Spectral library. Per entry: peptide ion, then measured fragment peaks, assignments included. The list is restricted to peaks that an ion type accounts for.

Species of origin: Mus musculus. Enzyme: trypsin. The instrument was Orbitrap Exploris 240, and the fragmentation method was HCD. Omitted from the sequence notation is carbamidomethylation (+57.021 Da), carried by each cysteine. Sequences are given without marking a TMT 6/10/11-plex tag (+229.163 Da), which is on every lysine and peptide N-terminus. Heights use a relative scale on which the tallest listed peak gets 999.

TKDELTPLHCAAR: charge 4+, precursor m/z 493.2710
110.070/996 = H immonium|112.085/34 = R-NH3 immonium|133.041/26 = C(cam) immonium|158.090/66 = y1-NH3|175.116/217 = y1
204.077/48 = internal-CA-CO|229.126/56 = y2-NH3|230.166/87 = intact tag|232.072/65 = internal-CA|246.152/40 = y2
251.146/15 = internal-LH|298.092/88 = internal-HC|300.162/23 = y3-NH3|303.107/65 = internal-CAA|307.640/239 = y5++
317.188/134 = y3|331.213/16 = b1|344.736/29 = b2++|369.129/22 = internal-HCA|402.249/463 = b3++
411.175/15 = internal-LHC|412.707/30 = y7++|440.164/28 = internal-HCAA|460.190/96 = y4-NH3|466.769/999 = b4++
477.216/699 = y4|523.311/528 = b5++|564.829/494 = b6-H2O++|573.834/574 = b6++|597.246/78 = y5-NH3
613.354/50 = b7-H2O++|614.273/559 = y5|622.360/86 = b7++|678.899/93 = b8++|727.354/147 = y6
803.488/19 = b3|807.376/18 = y7-NH3|824.405/260 = y7|925.452/20 = y8|932.529/36 = b4
1017.620/16 = a5|1045.610/34 = b5|1128.647/25 = b6-H2O|1146.657/37 = b6
Match probability: 0.99

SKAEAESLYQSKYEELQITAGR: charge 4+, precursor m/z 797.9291
136.074/367 = Y immonium|158.090/167 = y1-NH3|175.116/343 = y1|230.167/843 = intact tag|232.137/117 = y2
303.173/120 = y3|317.197/92 = b1|404.219/381 = y4|437.767/525 = b4++|473.284/146 = b5++
517.300/227 = y5|537.805/675 = b6++|572.315/185 = b7-H2O++|581.321/999 = b7++|628.858/142 = b8-H2O++
637.861/911 = b8++|645.356/344 = y6|670.710/460 = b12+++|719.391/503 = b9++|758.440/399 = y7
768.076/117 = b14+++|768.412/288 = b14+++ isotope|783.418/349 = b10++|783.922/419 = b10++ isotope|793.424/199 = p-H2O++++
793.677/230 = p-NH3++++|793.924/507 = p-NH3++++ isotope|811.091/519 = b15+++|848.787/206 = b16+++|867.954/113 = y13-NH3++
876.462/240 = y13++|887.479/485 = y8|891.470/165 = b17+++|891.803/339 = b17+++ isotope|957.994/326 = y14++
1014.530/98 = y15++|1015.034/144 = y15++ isotope|1016.520/426 = y9|1058.050/208 = y16++|1074.600/157 = b6
1158.091/202 = y18++|1161.635/102 = b7|1179.579/483 = y10|1258.135/127 = y20++|1274.708/122 = b8
1623.865/90 = y12
Match probability: 0.99

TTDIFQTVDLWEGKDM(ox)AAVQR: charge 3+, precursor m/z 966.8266
112.085/32 = R-NH3 immonium|120.079/259 = F immonium|159.089/179 = W immonium|175.116/337 = y1|201.120/46 = internal-TV
228.130/37 = internal-VQ|230.166/542 = intact tag|276.129/59 = internal-FQ|286.147/81 = y2-NH3|303.173/47 = y2
303.218/86 = a1|316.145/57 = internal-TVD|331.212/100 = b1|402.240/52 = y3|432.259/84 = b2
444.202/32 = internal-QTVD|473.275/79 = y4|530.306/48 = internal-GKD|544.311/130 = y5|547.284/999 = b3
627.347/522 = y6-CH4SO|632.373/41 = a4|660.366/583 = b4|691.343/68 = y6|742.372/130 = y7-CH4SO
779.440/92 = a5|792.925/350 = y12-CH4SO++|807.432/410 = b5|816.418/37 = y12-NH3++|824.922/43 = y12++
907.493/71 = a6|935.487/301 = b6|945.492/452 = p-CH4SO+++|1018.522/124 = b7-H2O|1036.533/165 = b7
1104.563/107 = b15++|1117.595/46 = b8-H2O|1135.600/56 = b8|1156.645/196 = y9-CH4SO|1250.625/362 = b9
1285.687/110 = y10-CH4SO|1331.669/90 = y10-H2O|1363.708/117 = b10|1471.763/122 = y11-CH4SO|1549.781/37 = b11
1584.844/50 = y12-CH4SO|1699.862/92 = y13-CH4SO|1798.940/38 = y14-CH4SO
Match probability: 0.99

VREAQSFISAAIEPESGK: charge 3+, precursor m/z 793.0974
120.079/110 = F immonium|157.131/59 = internal-AI-CO|159.074/43 = internal-SA|185.126/38 = internal-AI|199.105/90 = internal-EP-CO
209.089/32 = internal-EP-H2O|227.099/91 = internal-EP|230.110/38 = internal-SAA|230.166/290 = intact tag|373.710/75 = y5++
376.269/112 = y1|407.238/32 = b5++|433.290/215 = y2|441.746/28 = b6-H2O++|450.752/114 = b6++
515.281/26 = b7-H2O++|520.321/478 = y3|524.285/313 = b7++|580.826/306 = b8++|615.335/365 = b9-H2O++
624.341/542 = b9++|631.352/52 = y4-H2O|649.362/221 = y4|650.854/294 = b10-H2O++|659.859/378 = b10++
695.376/361 = b11++|728.402/26 = y5-H2O|746.412/999 = y5|751.917/27 = b12++|796.439/31 = b5-NH3
816.437/26 = b13++|857.442/120 = y6-H2O|872.498/34 = a6|875.452/212 = y6|883.469/32 = b6-NH3
900.497/78 = b6|988.534/96 = y7|1019.565/121 = a7|1030.534/37 = b7-NH3|1047.560/166 = b7
1059.576/40 = y8|1130.612/26 = y9|1132.650/70 = a8|1143.617/24 = b8-NH3|1160.645/50 = b8
1217.642/34 = y10|1219.679/34 = a9|1230.655/29 = b9-NH3|1247.678/28 = b9|1290.712/82 = a10
1318.716/51 = b10|1361.751/144 = a11|1389.745/113 = b11|1474.837/77 = a12|1502.831/26 = b12
1603.877/65 = a13|1631.881/31 = b13
Match probability: 0.99

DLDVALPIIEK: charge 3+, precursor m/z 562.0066
183.146/423 = internal-LP-CO|211.141/221 = internal-LP|230.167/149 = intact tag|324.223/33 = internal-LPI|345.191/70 = b1
376.270/257 = y1|414.766/32 = y5++|487.300/34 = y2-H2O|505.310/462 = y2|573.299/772 = b3
618.393/722 = y3|644.371/69 = a4|672.365/640 = b4|715.407/107 = a5|731.473/148 = y4
743.400/999 = b5|828.529/258 = y5|856.482/252 = b6
Match probability: 0.99

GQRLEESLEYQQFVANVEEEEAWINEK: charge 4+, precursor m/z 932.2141
120.079/911 = F immonium|136.074/600 = Y immonium|159.089/685 = W immonium|230.166/800 = intact tag|343.156/84 = internal-NVE
376.270/729 = y1|487.301/85 = y2-H2O|505.311/387 = y2|571.812/101 = b8++|619.351/868 = y3
636.332/439 = b9++|717.865/210 = b10++|718.365/341 = b10++ isotope|732.434/519 = y4|781.890/587 = b11++
793.889/93 = y11-H2O++|837.402/95 = b12-NH3++|845.919/689 = b12++|846.420/999 = b12++ isotope|918.510/169 = y5
919.447/444 = b13++|919.951/568 = b13++ isotope|968.986/163 = b14++|969.487/244 = b14++ isotope|989.541/124 = y6
1004.506/78 = b15++|1061.528/154 = b16++|1062.022/279 = b16++ isotope|1271.654/178 = b9
Match probability: 0.99